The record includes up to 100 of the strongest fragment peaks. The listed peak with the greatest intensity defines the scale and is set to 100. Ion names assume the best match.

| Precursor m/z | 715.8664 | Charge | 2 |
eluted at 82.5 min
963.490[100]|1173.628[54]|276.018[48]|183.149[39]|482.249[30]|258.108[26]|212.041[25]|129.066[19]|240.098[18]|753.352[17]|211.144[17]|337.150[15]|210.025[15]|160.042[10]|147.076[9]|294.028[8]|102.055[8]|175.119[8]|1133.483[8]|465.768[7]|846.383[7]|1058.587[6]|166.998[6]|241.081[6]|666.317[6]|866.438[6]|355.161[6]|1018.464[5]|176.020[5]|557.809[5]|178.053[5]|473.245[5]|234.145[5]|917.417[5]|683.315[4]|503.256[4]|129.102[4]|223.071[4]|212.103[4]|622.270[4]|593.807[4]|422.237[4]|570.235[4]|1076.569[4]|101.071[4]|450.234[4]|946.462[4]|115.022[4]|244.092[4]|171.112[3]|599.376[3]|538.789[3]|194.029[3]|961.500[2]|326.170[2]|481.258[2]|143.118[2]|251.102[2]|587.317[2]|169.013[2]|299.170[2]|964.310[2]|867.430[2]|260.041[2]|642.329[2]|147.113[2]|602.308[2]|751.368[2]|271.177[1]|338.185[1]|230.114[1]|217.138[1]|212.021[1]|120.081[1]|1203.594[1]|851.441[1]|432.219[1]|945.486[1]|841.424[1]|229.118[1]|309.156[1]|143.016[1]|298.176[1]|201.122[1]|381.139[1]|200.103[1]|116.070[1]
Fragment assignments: 175.119 y1 | 432.219 y3 | 503.256 y4 | 666.317 y5 | 753.352 y6 | 866.438 y7 | 963.490 y8 | 482.249 y8++ | 1076.569 y9 | 538.789 y9++ | 1173.628 y10 | 587.317 y10++ | 258.108 b2 | 355.161 b3 | 945.486 y8-H2O | 946.462 y8-NH3 | 473.245 y8-H2O++ | 240.098 b2-H2O | 241.081 b2-NH3 | 337.150 b3-H2O | 450.234 b4-H2O | 102.055 a1 | 230.114 a2 | 183.149 int PL-CO | 200.103 int AQ | 201.122 int LS | 211.144 int PL | 251.102 int SY | 298.176 int PLS | 101.071 immonium Q
Best candidate: EQPLPLSYAQER - 99%
Mods: none | Elemental formula: C63H99N17O21 | Theoretical neutral mass: 1429.7201 Da | Explained intensity: 58% | Cleavages seen: 9 of 11 | Protein match: PvdJ (pvdJ, Q9I181) | Location: 1076-1087 | Protein's organism: Pseudomonas aeruginosa | Measured neutral mass: 1429.718 Da | Order taken from the database: E1-Q2, Q10-E11

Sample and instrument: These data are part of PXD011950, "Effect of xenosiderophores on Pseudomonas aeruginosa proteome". Origin (species): Pseudomonas aeruginosa PAO1. Recorded for this sample: strain: PAO1; material: cell lysate; medium: iron-starvation medium. Proteolytic enzyme: trypsin. Instrument for these spectra: Q Exactive.